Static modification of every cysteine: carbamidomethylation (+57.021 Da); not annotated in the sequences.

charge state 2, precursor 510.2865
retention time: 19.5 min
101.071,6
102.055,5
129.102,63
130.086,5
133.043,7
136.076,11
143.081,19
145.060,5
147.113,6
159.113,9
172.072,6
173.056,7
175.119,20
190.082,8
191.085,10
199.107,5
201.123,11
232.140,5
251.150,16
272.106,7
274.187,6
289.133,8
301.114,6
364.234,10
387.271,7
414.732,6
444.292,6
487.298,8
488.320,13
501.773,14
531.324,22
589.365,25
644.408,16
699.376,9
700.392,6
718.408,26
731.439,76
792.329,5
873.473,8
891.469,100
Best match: KCSLSLVGR [0.99]
Chemical formula: C42H78N14O13S | Theoretical neutral mass: 1018.5593 Da | Precursor mass error: -0.9 ppm | Matched intensity: 48% | Backbone bonds with an ion: 7 of 8 | Protein match: Four and a half LIM domains protein 2 (FHL2, Q14192)
Fragment matches: y1 175.119, y2 232.140, y4 444.292, y5 531.324, y6 644.408, y7 731.439, y8 891.469, b2 289.133, b2-NH3 272.106, prec-NH3++ 501.773, int. SL 201.123, immonium C(cam) 133.043

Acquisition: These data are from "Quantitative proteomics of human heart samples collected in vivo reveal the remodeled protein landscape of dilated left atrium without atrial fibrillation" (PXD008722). Taxonomy: Homo sapiens. Recorded for this sample: material: right atrium biopsy; clinical group: mitral valve regurgitation; fraction: 5. Peptides were produced with trypsin as the protease. Fragment spectra were generated by HCD and measured on Q Exactive.